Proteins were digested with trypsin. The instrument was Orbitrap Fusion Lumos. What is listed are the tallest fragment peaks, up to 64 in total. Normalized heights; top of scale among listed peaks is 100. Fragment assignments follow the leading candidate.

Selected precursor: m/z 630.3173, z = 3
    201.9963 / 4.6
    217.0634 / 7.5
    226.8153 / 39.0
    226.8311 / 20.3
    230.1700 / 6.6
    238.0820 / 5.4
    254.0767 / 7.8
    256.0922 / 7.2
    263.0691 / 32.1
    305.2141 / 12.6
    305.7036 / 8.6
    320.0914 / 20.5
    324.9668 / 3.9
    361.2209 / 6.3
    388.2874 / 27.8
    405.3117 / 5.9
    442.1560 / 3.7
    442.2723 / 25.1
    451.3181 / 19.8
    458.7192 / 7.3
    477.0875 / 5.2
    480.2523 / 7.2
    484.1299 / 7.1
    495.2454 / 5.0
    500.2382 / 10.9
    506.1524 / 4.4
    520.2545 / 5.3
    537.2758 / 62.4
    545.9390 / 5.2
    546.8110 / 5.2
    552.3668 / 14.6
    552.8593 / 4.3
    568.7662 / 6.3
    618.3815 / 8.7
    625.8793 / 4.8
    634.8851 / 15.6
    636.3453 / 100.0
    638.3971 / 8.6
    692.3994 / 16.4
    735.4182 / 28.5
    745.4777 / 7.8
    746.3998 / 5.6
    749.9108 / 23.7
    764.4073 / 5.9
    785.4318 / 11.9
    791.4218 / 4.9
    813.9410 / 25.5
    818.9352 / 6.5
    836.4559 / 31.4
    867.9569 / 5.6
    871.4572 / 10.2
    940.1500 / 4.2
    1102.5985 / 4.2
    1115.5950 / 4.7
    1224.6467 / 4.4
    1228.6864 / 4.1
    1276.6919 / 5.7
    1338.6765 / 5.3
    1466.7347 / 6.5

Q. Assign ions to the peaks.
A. 480.2523 (y4), 537.2758 (y5), 636.3453 (y6), 735.4182 (y7), 836.4559 (y8), 634.8851 (y9++), 692.3994 (y10++), 749.9108 (y11++), 785.4318 (y12++), 813.9410 (y13++), 871.4572 (y14++), 263.0691 (b2), 320.0914 (b3), 506.1524 (b5), 520.2545 (y5-NH3), 625.8793 (y9-H2O++), 256.0922 (b3-CH4SO), 442.1560 (b5-CH4SO), 568.7662 (b8-H2O++), 764.4073 (int. DDK[TMTpro]T), 305.2141 (intact tag)

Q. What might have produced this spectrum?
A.
1. M[Oxidation]DGADDK[TMTpro]TVVGASFR (prob. 99%)

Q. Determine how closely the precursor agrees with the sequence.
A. Since the calculated m/z is 630.3180, the error works out to -1.1 ppm.

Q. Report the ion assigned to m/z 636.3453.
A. Peak at m/z 636.3453, assigned y6: the last 6 residues (VGASFR), charge 1+.

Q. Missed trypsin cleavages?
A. 1, on the C-terminal side of K7.

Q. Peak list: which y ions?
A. y4, y5, y6, y7, y8, y9, y10, y11, y12, y13 and y14.